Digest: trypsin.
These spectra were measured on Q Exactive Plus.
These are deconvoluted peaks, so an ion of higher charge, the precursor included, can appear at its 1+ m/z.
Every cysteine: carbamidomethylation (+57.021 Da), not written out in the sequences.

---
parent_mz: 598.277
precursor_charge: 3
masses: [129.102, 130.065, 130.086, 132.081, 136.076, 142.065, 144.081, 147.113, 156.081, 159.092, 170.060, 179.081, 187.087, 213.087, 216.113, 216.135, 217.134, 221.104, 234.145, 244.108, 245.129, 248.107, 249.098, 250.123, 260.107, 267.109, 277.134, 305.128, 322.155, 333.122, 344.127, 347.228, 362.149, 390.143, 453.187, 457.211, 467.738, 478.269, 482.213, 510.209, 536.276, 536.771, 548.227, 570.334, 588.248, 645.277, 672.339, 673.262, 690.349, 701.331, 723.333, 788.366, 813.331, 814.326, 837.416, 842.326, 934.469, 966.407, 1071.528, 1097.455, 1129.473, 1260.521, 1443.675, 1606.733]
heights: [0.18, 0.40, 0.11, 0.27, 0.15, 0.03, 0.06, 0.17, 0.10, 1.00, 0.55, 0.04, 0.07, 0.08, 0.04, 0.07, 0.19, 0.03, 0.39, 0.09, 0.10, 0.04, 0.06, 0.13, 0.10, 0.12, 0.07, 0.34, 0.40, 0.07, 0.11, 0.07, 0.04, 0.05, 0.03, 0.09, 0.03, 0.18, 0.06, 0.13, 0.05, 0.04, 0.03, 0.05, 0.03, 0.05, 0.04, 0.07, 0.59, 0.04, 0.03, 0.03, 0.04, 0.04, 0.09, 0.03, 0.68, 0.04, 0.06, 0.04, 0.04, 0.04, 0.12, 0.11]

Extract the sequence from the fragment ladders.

The precursor at m/z 598.277 with charge 3+ has a neutral mass of 1791.809 Da.

y fragments, read from the C-terminus, starting with one water and one proton (19.018):
y1 147.113: +128.095 = K
y2 234.145: +87.032 = S
y3 347.228: +113.083 = L/I
y4 478.269: +131.041 = M
y6 690.349: +212.080 = perhaps D + P (order unknown)
y7 837.416: +147.067 = F
y8 934.469: +97.053 = P
y9 1071.528: +137.059 = H
y(n) 1443.675: +372.147 = maybe W + W
y(n) 1606.733: +163.058 = Y
How far from the last y ion to MH+? 186.08 = W

Putting the steps together: WY[gap 372.147]HPF[gap 212.080]MLSK. This is not a full sequence. L = Leu or Ile.

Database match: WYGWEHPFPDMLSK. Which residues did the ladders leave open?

372.147 Da is GWE, whose residues add up to 372.143.
212.080 Da is PD, whose residues add up to 212.080.
Calculated mass 1791.808 Da; observed 1791.809 Da.

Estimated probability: 0.99
Annotated peaks: y1-H2O (129.102), y1-NH3 (130.086), Imm-Y (136.076), y1 (147.113), Imm-W (159.092), int. PD (213.087), int. GW-CO (216.113), y2-H2O (216.135), int. PF-CO (217.134), y2 (234.145), int. GW (244.108), int. PF (245.129), int. EH-H2O (249.098), int. EH (267.109), a2 (322.155), int. PDM (344.127), y3 (347.228), int. WEH (453.187), int. PFPD (457.211), y8^2 (467.738), y4 (478.269), int. GWEH (510.209), int. PFPDM (588.248), y6-H2O (672.339), y6 (690.349), int. PFPDML (701.331), y7 (837.416), y8 (934.469), y9 (1071.528), y12 (1443.675), y13 (1606.733)